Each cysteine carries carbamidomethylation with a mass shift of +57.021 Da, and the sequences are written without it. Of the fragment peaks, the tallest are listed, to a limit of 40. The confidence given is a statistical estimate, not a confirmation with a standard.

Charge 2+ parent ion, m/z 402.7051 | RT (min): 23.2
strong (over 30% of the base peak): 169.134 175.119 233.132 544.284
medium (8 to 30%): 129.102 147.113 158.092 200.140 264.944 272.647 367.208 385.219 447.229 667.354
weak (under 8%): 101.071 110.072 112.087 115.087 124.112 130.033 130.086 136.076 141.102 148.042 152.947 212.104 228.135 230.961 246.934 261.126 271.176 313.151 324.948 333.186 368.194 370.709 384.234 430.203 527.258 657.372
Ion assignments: 175.119 y1 +R; 333.186 y3 +TG; 447.229 y4 +N; 544.284 y5 +P; 272.647 y5²⁺; 657.372 y6 +L; 261.126 b2 +M(ox)L; 158.092 y1-NH3; 430.203 y4-NH3; 527.258 y5-NH3; 233.132 a2; 370.709 precursor-CH4SO²⁺; 212.104 int(PN); 313.151 int(PNT); 112.087 imm. R-NH3
Shortlist: {"M(ox)LPNTGR": "confident"}
Modified residues: oxidation on M1 | Formula: C32H57N11O11S | Precursor error: -0.4 ppm | Share of listed intensity explained: 58% | Species: Homo sapiens | Residues whose order the peaks leave open: T5-G6

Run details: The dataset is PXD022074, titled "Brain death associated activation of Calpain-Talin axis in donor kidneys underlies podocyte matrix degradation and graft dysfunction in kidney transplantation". In terms of species, the sample is from Homo sapiens. The sample: run type: fraction series; material: kidney cortex biopsy, pooled; fraction: gel slice 14. Digestion protease: trypsin. Source instrument: Q Exactive HF.